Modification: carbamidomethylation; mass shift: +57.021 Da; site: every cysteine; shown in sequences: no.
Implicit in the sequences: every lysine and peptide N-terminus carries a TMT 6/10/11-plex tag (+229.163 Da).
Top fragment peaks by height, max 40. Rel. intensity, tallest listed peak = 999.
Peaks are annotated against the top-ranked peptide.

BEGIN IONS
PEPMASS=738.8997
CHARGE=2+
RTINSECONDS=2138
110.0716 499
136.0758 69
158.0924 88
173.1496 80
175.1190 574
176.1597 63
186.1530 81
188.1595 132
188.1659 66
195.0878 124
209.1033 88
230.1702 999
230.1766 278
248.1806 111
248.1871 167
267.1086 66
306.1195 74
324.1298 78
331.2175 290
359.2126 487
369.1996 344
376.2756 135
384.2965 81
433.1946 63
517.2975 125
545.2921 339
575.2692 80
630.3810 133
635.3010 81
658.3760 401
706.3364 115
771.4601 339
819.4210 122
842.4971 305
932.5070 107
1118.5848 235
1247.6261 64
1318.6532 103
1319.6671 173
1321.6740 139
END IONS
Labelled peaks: 175.1190 -> y1+ +R, 369.1996 -> y3+ +GH, 635.3010 -> y5+ +HE, 706.3364 -> y6+ +A, 819.4210 -> y7+ +L, 932.5070 -> y8+ +L, 1118.5848 -> y9+ +W, 359.2126 -> b1+ +E, 545.2921 -> b2+ +W, 658.3760 -> b3+ +L, 771.4601 -> b4+ +L, 842.4971 -> b5+ +A, 158.0924 -> y1-NH3+, 331.2175 -> a1+, 517.2975 -> a2+, 630.3810 -> a3+, 195.0878 -> GH internal, 209.1033 -> AH internal, 267.1086 -> HE internal, 306.1195 -> HEG-H2O internal, 324.1298 -> HEG internal, 110.0716 -> immonium H, 230.1702 -> tag ion
Putative IDs:
#1 EWLLAHEGHR [99%]
Calculated monoisotopic mass: 1475.7836 Da
Error: +0.8 ppm
Share of listed intensity explained: 76%
Bonds covered: 7 of 9
Protein match: Methylated-DNA--protein-cysteine methyltransferase (MGMT, P16455)
Residues: 166-175
Taxon: Homo sapiens

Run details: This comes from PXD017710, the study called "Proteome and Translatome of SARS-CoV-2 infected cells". The sample analysed here came from Homo sapiens. Recorded for this sample: run type: fraction series; material: cells; fraction: 4. The protease used was trypsin. The measurements used Q Exactive HF as the mass spectrometer and HCD for fragmentation.